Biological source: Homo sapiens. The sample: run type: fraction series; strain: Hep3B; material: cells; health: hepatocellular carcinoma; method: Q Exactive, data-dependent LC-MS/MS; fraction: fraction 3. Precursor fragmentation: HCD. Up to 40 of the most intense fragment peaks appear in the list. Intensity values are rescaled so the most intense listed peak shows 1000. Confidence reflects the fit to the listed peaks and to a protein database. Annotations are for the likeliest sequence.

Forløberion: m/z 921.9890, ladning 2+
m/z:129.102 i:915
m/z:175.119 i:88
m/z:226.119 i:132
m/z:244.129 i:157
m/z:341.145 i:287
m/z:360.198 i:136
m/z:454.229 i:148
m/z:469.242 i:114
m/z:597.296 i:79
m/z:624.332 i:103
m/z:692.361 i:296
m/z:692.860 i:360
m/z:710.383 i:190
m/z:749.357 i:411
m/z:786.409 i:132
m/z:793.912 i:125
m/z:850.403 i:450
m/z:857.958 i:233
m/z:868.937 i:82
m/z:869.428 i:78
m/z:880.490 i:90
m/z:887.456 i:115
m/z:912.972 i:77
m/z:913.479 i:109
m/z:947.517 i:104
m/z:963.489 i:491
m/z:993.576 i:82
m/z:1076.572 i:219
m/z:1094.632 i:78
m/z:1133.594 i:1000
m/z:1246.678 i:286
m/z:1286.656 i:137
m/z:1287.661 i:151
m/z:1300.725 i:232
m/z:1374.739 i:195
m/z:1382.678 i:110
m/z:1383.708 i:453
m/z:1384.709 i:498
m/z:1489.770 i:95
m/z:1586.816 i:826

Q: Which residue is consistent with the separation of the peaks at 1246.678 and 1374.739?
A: Gap: 128.061 | Match: glutamine (Q) | Residue mass: 128.059

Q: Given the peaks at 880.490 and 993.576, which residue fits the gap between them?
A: gap=113.086; residue=leucine or isoleucine (L/I); residue mass=113.084

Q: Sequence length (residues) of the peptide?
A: Residue count: 17.

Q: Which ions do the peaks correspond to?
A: 175.119 y1, 341.145 int PDQ, 360.198 y3, 454.229 int PDQI, 469.242 b5, 597.296 b6, 624.332 int PDQIGI, 710.383 b7, 749.357 y6, 793.912 y14++, 850.403 y7, 857.958 y15++, 880.490 b9, 913.479 prec-NH3++, 963.489 y8, 993.576 b10, 1076.572 y9, 1133.594 y10, 1246.678 y11, 1374.739 y12, 1489.770 y13, 1586.816 y14

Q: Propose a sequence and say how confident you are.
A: GAKPDQIGIITPYEGQR
Confidence in the match: near certain

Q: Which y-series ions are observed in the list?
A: y1, y3, y6, y7, y8, y9, y10, y11, y12, y13, y14 and y15.